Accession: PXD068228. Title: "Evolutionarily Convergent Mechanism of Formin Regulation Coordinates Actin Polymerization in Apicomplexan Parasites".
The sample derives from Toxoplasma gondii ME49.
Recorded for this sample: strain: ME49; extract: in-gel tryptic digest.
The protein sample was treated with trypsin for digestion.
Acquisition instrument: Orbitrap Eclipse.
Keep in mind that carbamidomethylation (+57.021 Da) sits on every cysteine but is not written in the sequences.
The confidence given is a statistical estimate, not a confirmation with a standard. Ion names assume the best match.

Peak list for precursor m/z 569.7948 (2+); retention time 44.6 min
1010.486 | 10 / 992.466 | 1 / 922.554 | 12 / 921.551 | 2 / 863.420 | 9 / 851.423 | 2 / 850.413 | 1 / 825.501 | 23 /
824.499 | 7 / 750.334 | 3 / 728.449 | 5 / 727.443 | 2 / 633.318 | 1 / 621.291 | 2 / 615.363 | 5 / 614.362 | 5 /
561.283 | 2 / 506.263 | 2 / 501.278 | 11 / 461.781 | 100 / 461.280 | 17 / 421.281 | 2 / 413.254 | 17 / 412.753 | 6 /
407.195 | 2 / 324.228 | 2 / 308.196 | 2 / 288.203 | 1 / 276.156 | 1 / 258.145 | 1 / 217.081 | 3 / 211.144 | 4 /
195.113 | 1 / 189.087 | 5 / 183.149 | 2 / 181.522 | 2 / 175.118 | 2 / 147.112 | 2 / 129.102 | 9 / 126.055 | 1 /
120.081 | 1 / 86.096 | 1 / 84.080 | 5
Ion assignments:
m/z 147.112: y1 +K
m/z 276.156: y2 +E
m/z 407.195: y3 +M
m/z 506.263: y4 +V
m/z 621.291: y5 +D
m/z 750.334: y6 +E
m/z 1010.486: y8 +FL
m/z 633.318: b5
m/z 992.466: b8 +VME
m/z 129.102: y1-H2O
m/z 258.145: y2-H2O
m/z 561.283: prec-NH3++
m/z 84.080: imm(K-NH3)
m/z 86.096: imm(L/I)
m/z 120.081: imm(F)
Leading candidate: KFLEDVMEK
Certainty: very strong, 99%
Other candidates: none found
PTMs: none
Precursor error: +0.9 ppm
Intensity explained: 15%
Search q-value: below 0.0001
Organism: Toxoplasma gondii
Stretches of unproven order: F2-L3